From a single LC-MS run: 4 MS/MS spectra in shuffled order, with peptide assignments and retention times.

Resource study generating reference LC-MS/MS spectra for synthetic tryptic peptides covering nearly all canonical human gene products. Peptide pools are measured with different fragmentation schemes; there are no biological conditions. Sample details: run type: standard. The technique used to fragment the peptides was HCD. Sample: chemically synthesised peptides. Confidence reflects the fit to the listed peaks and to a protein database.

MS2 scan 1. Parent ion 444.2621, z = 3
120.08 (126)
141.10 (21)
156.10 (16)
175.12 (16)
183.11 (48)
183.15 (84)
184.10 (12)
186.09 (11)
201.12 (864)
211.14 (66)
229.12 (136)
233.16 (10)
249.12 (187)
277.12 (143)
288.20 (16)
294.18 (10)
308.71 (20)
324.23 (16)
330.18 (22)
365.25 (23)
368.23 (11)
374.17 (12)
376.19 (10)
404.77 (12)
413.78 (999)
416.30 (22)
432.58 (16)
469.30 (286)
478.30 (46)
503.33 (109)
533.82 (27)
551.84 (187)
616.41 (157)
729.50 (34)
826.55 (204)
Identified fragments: 175.12 (y1) | 288.20 (y2) | 416.30 (y3) | 503.33 (y4) | 616.41 (y5) | 308.71 (y5^2) | 729.50 (y6) | 365.25 (y6^2) | 826.55 (y7) | 413.78 (y7^2) | 478.30 (y8^2) | 551.84 (y9^2) | 368.23 (y9^3) | 229.12 (b2) | 376.19 (b3) | 404.77 (y7-18^2) | 469.30 (y8-18^2) | 201.12 (a2) | 183.15 (int PI-28) | 211.14 (int PI) | 249.12 (int FE-28) | 277.12 (int FE) | 324.23 (int PIL) | 374.17 (int FEP) | 120.08 (F immonium)
Match: DLFEPILSKLR
Probability: 99%
RT (min): 50.5

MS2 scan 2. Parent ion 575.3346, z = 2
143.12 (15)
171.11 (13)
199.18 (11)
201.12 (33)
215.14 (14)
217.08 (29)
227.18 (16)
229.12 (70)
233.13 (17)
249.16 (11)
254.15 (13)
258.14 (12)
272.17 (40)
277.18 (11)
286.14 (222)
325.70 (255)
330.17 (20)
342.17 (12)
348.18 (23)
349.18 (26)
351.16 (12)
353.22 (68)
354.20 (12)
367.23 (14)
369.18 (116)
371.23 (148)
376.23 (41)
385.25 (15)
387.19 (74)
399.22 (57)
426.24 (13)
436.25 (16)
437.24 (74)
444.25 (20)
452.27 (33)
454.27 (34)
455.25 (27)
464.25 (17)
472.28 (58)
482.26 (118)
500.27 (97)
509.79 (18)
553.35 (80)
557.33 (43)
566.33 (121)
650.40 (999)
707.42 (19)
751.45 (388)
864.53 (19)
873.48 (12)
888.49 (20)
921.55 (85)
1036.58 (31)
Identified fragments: 385.25 (y3) | 553.35 (y5) | 277.18 (y5^2) | 650.40 (y6) | 325.70 (y6^2) | 751.45 (y7) | 376.23 (y7^2) | 864.53 (y8) | 921.55 (y9) | 1036.58 (y10) | 229.12 (b2) | 286.14 (b3) | 399.22 (b4) | 500.27 (b5) | 452.27 (y9-18^2) | 509.79 (y10-18^2) | 482.26 (b5-18) | 201.12 (a2) | 258.14 (a3) | 371.23 (a4) | 472.28 (a5) | 566.33 (precursor-18^2) | 143.12 (int GL-28) | 171.11 (int GL) | 215.14 (int LT) | 387.19 (int DGLT)
Match: LDGLTPPALPR
Probability: 99%
RT (min): 39.4

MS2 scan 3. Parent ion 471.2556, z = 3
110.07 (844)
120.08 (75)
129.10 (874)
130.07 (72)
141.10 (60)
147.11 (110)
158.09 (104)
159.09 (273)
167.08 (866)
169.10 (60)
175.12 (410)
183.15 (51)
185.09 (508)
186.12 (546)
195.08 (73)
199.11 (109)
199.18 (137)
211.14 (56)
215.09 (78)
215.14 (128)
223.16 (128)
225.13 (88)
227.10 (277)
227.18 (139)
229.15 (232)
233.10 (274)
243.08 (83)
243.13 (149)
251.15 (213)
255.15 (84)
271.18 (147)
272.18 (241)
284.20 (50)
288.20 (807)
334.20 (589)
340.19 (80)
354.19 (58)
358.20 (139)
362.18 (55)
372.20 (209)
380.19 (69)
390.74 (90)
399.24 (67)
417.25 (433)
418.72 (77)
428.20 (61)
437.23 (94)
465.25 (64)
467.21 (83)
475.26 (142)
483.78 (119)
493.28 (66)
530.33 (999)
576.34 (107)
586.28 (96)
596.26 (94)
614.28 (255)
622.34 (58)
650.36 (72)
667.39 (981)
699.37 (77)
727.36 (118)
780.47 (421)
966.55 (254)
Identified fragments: 175.12 (y1) | 288.20 (y2) | 417.25 (y3) | 530.33 (y4) | 667.39 (y5) | 334.20 (y5^2) | 780.47 (y6) | 390.74 (y6^2) | 966.55 (y7) | 483.78 (y7^2) | 576.34 (y9^2) | 158.09 (y1-17) | 271.18 (y2-17) | 399.24 (y3-18) | 650.36 (y5-17) | 475.26 (y7-17^2) | 243.08 (b2-18) | 428.20 (b4-18) | 614.28 (b5-18) | 727.36 (b6-18) | 233.10 (a2) | 465.25 (precursor-18^3) | 186.12 (int GK) | 215.14 (int LE-28) | 223.16 (int IH-28) | 243.13 (int LE) | 251.15 (int IH) | 362.18 (int HLE-18) | 372.20 (int GKW) | 380.19 (int HLE) | 437.23 (int WIH) | 493.28 (int IHLE) | 110.07 (H immonium) | 159.09 (W immonium)
Match: EMGKWIHLELR
Probability: 99%
RT (min): 37.2

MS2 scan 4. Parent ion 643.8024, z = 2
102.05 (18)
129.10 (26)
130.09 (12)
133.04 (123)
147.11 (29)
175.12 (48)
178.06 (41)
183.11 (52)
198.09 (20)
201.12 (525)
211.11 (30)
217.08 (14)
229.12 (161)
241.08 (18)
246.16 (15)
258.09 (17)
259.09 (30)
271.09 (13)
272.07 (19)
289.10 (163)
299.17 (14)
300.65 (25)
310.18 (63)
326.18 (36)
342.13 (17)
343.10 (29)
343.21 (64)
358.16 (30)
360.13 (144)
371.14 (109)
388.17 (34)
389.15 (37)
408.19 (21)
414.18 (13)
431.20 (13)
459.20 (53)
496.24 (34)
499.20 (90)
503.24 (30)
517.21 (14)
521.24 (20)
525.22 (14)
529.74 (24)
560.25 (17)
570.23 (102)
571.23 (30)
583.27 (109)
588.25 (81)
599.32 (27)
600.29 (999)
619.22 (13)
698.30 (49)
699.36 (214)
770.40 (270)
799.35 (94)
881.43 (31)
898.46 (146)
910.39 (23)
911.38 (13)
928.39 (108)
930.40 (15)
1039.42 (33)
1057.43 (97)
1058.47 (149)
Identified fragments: 175.12 (y1) | 246.16 (y2) | 343.21 (y3) | 503.24 (y4) | 600.29 (y5) | 300.65 (y5^2) | 699.36 (y6) | 770.40 (y7) | 898.46 (y8) | 529.74 (y9^2) | 229.12 (b2) | 389.15 (b3) | 517.21 (b4) | 588.25 (b5) | 326.18 (y3-17) | 583.27 (y5-17) | 881.43 (y8-17) | 521.24 (y9-17^2) | 211.11 (b2-18) | 371.14 (b3-18) | 499.20 (b4-18) | 570.23 (b5-18) | 102.05 (a1) | 201.12 (a2) | 560.25 (a5) | 258.09 (int PC(cam)) | 289.10 (int C(cam)Q) | 299.17 (int QAV) | 360.13 (int C(cam)QA) | 388.17 (int VC(cam)Q) | 459.20 (int VC(cam)QA) | 133.04 (C(cam) immonium)
Match: EVC(cam)QAVPC(cam)PAR
Probability: 99%
Looks chimeric with: DLEETDSGEYK [z=2] - 147.11 (y1) | 310.18 (y2) | 358.16 (b3) | 496.24 (y4) | 698.30 (y6) | 799.35 (y7) | 928.39 (y8) | 1057.43 (y9)
RT (min): 22.0